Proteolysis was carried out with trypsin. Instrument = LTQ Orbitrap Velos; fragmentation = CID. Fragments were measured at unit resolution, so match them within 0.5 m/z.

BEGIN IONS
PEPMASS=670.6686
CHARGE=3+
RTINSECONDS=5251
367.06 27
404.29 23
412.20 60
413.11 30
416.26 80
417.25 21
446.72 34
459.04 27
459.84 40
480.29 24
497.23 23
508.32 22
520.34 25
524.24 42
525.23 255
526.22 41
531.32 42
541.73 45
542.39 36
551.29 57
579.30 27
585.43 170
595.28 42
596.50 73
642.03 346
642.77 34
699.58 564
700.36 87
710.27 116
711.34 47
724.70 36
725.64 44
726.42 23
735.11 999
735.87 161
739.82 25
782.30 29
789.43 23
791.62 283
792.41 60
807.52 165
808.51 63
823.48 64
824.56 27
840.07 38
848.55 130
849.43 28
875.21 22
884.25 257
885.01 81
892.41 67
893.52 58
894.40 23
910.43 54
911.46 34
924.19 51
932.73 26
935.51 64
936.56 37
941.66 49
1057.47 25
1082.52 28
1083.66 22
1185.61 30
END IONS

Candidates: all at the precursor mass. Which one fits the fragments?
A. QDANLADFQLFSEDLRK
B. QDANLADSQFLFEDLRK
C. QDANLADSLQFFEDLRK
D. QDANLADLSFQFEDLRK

Select D (QDANLADLSFQFEDLRK).

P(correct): 99%
Identified fragments:
- y3 +LRK, 416.26
- y4 +D, 531.32
- y6 +FE, 807.52
- y7 +Q, 935.51
- y8 +F, 1082.52
- y9(2+) +S, 585.43
- y10(2+) +L, 642.03
- y11(2+) +D, 699.58
- y12(2+) +A, 735.11
- y13(2+) +L, 791.62
- y14(2+) +N, 848.55
- y15(2+) +A, 884.25
- y16(2+) +D, 941.66
- b5-18, 524.24
- b5-17, 525.23
- b6-18, 595.28
- b7-18, 710.27
- y3 13C, 417.25
- b5-17 13C, 526.22
- y6 13C, 808.51
- y7 13C, 936.56
- y8 13C, 1083.66